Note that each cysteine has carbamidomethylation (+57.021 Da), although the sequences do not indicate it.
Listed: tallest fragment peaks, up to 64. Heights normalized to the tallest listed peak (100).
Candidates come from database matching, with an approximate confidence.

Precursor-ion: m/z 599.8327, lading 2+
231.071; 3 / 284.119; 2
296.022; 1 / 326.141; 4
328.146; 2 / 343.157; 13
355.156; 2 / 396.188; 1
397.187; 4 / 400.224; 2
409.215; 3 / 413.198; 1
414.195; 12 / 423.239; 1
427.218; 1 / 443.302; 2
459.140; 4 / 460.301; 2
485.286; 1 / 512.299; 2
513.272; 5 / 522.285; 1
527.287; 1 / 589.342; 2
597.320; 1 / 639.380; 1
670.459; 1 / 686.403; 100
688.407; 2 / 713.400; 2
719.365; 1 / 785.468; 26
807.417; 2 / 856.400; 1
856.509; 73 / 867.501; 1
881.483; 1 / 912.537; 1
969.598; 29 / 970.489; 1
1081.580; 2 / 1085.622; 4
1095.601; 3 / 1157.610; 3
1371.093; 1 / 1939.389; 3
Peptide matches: {"NDIAVPESILK": 0.90}
Monoisotopic mass: 1197.6605 Da
Share of listed intensity explained: 80%
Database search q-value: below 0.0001
Source protein: 60S ribosomal protein L7 (PDIGIT_LOCUS3880, A0A9W4U888)
Residues whose order the peaks leave open: N1-D2, S8-K11
Assigned peaks: y4 at 460.301, y5 +E at 589.342, y6 +P at 686.403, y7 +V at 785.468, y8 +A at 856.509, y9 +I at 969.598, b3 +NDI at 343.157, b4 +A at 414.195, b5 +V at 513.272, b4-18 at 396.188, VPES internal at 413.198, PESI internal at 427.218

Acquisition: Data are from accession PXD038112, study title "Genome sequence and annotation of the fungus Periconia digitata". organism=Periconia digitata. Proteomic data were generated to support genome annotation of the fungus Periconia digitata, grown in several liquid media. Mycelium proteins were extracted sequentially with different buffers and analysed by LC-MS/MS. The sample: strain: Y3 (CNCM I-4278); material: mycelium. Protein digestion was performed with trypsin. Tandem mass spectra were obtained on timsTOF Pro.